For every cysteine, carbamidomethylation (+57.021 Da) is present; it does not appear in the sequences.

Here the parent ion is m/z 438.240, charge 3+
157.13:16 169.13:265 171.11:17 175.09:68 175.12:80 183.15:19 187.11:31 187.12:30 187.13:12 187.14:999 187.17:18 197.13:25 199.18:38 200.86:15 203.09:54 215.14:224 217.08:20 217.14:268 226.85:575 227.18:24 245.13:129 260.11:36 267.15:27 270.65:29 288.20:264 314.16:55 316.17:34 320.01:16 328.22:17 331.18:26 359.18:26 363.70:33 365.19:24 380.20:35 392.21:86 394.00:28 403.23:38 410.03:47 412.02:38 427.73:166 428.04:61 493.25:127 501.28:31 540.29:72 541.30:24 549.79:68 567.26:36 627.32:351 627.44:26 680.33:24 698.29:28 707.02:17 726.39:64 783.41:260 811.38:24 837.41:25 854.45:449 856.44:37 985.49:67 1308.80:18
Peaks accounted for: y1 +R at 175.12, y2 +L at 288.20, y3 +D at 403.23, y4 +H at 540.29, y4++ at 270.65, y5 +S at 627.32, y5++ at 314.16, y6 +V at 726.39, y6++ at 363.70, y7 +G at 783.41, y7++ at 392.21, y8 +A at 854.45, y8++ at 427.73, y9 +M at 985.49, y9++ at 493.25, y10++ +L at 549.79, b2 +TL at 215.14, b3 +L at 328.22, y8-NH3 at 837.41, b2-H2O at 197.13, a2 at 187.14, internal MA-CO at 175.09, internal LL-CO at 199.18, internal MA at 203.09, internal LM-CO at 217.14, internal LL at 227.18, internal LM at 245.13, internal MAG at 260.11, internal LMA at 316.17
Putative peptide: TLLMAGVSHDLR
ID confidence: 99%
Alternatives: n/a
PTMs: none | Elemental formula: C56H97N17O17S | Theoretical neutral mass: 1311.6969 Da | Explained intensity: 72% | From protein: Sensor histidine kinase EnvZ (envZ, P0AEJ4) | Location: 235-246 | Protein's organism: Escherichia coli | Measured neutral mass: 1311.698 Da | Order not fixed by the main ion series: T1-L2

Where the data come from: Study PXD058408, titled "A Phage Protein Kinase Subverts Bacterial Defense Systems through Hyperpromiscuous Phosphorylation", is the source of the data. Source organism: Escherichia coli. The sample: material: cells. Enzyme: trypsin. The technique used to fragment the peptides was HCD.